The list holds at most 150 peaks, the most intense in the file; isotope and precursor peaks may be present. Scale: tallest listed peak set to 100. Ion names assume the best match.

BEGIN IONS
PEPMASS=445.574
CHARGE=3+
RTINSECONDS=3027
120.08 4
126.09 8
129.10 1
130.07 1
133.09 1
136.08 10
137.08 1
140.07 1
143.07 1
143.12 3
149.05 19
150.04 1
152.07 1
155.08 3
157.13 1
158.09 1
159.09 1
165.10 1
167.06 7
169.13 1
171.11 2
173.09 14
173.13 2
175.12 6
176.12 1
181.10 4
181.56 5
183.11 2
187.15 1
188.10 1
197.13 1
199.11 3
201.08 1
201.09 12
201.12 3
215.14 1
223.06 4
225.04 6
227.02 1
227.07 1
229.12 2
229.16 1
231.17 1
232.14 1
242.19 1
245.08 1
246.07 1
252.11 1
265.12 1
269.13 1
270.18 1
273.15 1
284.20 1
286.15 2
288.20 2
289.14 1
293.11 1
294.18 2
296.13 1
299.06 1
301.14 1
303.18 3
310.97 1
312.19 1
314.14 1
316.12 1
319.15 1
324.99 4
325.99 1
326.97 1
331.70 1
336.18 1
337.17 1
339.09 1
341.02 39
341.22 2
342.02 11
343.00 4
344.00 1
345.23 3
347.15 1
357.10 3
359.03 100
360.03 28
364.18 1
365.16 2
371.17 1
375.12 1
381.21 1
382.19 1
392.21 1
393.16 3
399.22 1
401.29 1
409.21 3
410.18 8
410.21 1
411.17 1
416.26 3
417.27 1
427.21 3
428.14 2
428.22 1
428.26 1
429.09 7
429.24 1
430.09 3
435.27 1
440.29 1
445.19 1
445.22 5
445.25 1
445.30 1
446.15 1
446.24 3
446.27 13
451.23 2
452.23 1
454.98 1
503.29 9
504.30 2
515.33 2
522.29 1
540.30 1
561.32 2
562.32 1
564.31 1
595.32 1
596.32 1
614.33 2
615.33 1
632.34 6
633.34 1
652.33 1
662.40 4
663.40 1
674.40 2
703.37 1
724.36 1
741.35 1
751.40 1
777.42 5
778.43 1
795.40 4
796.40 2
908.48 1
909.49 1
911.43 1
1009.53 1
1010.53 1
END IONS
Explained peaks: [(175.12, "y1 +R"), (303.18, "y2 +Q"), (416.26, "y3 +I"), (503.29, "y4 +S"), (632.34, "y5 +E"), (795.40, "y6 +Y"), (908.48, "y7 +I"), (1009.53, "y8 +T"), (229.12, "b2 +LD"), (540.30, "b5 +PTI"), (703.37, "b6 +Y"), (158.09, "y1-17"), (286.15, "y2-17"), (614.33, "y5-18"), (409.21, "b4-18"), (522.29, "b5-18"), (201.12, "a2"), (136.08, "immonium Y"), (137.08, "immonium Y isotope"), (176.12, "y1 isotope"), (410.21, "b4-18 isotope"), (417.27, "y3 isotope"), (504.30, "y4 isotope"), (615.33, "y5-18 isotope"), (633.34, "y5 isotope"), (796.40, "y6 isotope"), (909.49, "y7 isotope"), (1010.53, "y8 isotope")]
Top hit: LDPTIYESIQR, probability 0.90
Modified residues: none; Formula: C59H95N15O20; Calculated monoisotopic mass: 1333.6878 Da; Matched intensity: 14%; Protein match: RuvB-like protein 1 (RVB1, Q03940); Residues: 181-191; Precursor neutral mass: 1333.700 Da; Residues the ladder does not order: L1-D2

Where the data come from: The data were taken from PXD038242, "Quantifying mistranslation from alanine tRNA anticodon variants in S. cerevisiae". In terms of species, the sample is from Saccharomyces cerevisiae. Experimental condition: material: cells; medium: medium lacking leucine and uracil. The digesting enzyme was trypsin. Fragmentation: HCD; instrument: Orbitrap Eclipse.